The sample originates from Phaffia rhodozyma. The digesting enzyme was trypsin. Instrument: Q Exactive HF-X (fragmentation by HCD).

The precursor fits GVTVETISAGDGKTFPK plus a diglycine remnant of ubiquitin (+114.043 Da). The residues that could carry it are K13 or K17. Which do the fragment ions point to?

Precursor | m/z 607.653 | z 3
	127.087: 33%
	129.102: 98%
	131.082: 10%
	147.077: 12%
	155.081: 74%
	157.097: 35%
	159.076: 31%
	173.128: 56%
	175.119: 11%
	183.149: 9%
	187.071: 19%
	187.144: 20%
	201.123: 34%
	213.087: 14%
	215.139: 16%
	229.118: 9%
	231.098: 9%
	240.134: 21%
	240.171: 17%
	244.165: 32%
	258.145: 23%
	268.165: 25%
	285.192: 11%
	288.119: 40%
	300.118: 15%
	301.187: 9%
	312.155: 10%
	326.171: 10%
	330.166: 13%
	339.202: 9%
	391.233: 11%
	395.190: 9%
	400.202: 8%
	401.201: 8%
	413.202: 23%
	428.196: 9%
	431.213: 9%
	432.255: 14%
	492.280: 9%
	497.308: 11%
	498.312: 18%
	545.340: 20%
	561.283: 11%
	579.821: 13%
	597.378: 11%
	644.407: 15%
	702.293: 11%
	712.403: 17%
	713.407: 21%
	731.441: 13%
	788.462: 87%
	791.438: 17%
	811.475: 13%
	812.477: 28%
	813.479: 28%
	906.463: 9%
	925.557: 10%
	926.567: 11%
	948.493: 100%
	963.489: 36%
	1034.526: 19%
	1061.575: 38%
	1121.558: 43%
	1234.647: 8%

Supporting ion data: y2 at 244.165, y3 at 391.233 and y4 at 492.280. Fit: K13, not K17. The modified site is K13, giving GVTVETISAGDGK[GG]TFPK.

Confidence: confident
Peak assignments: a2 129.102; b2 157.097; b3-H2O 240.134; y2 244.165; b3 258.145; TVE-H2O internal 312.155; TVE internal 330.166; b4-H2O 339.202; y3 391.233; TVET internal 431.213; y4 492.280; y10^2 561.283; y6 791.438; y7 906.463; y8 963.489; y9 1034.526; y10 1121.558; y11 1234.647